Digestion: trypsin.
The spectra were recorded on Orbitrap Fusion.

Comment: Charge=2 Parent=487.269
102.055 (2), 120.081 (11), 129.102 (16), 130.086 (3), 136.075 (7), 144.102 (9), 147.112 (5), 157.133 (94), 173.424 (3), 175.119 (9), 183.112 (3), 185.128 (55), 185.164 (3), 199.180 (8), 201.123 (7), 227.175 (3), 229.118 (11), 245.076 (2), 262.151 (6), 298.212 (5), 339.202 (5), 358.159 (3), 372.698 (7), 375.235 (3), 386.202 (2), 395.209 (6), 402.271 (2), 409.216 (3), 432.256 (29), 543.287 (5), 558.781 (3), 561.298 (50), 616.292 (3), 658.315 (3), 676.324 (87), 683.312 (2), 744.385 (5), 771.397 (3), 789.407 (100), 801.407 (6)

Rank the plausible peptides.
ALLDEGLSR
Estimated confidence: very strong

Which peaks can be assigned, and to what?
789.407 y7
157.133 a2
676.324 y6
185.128 b2
561.298 y5
432.256 y4
229.118 internal LD
175.119 y1
199.180 internal LL-CO
201.123 internal LS
262.151 y2
395.209 y7^2+
543.287 y5-H2O
298.212 b3
375.235 y3
227.175 internal LL
183.112 internal LS-H2O
771.397 y7-H2O
658.315 y6-H2O
358.159 internal LDE
245.076 internal DE
386.202 y7-H2O^2+
102.055 E immonium

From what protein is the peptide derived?
cysteine-S-conjugate beta-lyase (CLOSTASPAR_02588, C0D007, [Clostridium] asparagiforme), residues 372 to 380.

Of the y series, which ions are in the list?
y1, y2, y3, y4, y5, y6 and y7.

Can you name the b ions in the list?
b2 and b3.

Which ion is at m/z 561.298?
m/z: 561.298 | Ion: y5 | Description: the last 5 residues (EGLSR), charge 1+